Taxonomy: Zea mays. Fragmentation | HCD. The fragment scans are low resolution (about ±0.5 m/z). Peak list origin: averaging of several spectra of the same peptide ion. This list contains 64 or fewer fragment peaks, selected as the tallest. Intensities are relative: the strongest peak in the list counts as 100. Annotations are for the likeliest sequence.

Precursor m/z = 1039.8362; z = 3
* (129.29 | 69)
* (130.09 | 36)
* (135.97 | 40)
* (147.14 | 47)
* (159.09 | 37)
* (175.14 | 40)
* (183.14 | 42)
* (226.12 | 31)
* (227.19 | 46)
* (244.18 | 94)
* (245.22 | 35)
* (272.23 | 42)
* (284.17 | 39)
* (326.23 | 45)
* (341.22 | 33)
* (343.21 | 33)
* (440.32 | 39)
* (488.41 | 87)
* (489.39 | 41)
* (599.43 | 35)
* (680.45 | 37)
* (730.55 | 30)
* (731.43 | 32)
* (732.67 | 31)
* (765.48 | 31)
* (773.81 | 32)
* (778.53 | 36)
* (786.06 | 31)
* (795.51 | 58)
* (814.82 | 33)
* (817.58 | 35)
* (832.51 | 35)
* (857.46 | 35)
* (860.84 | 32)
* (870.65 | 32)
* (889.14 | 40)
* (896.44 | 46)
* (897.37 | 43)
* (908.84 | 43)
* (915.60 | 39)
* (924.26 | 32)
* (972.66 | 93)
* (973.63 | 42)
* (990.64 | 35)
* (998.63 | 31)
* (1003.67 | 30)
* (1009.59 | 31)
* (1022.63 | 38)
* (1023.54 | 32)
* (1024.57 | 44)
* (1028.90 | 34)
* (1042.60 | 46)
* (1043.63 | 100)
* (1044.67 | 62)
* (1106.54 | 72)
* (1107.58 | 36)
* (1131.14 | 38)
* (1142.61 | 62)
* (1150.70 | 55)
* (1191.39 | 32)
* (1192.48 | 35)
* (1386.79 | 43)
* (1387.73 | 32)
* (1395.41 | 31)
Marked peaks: y1 147.14 | y2 244.18 | y4 488.41 | y6 730.55 | b7 896.44 | y8 915.60 | b16^2+ 924.26 | y9 972.66 | y9 isotope 973.63 | y10 1043.63 | y10 isotope 1044.67 | b9 1106.54 | b9 isotope 1107.58 | y11 1142.61 | y13 1386.79 | y13 isotope 1387.73
ID: KM(+15.99)EVC(+57.02)MTPLPEVNSVDEVAGGQLEPFPK
Confidence: 55%
Alternative assignments: KMEVC(+57.02)M(+15.99)TPLPEVNSVDEVAGGQLEPFPK 45%
Same sequence; the site is what is uncertain.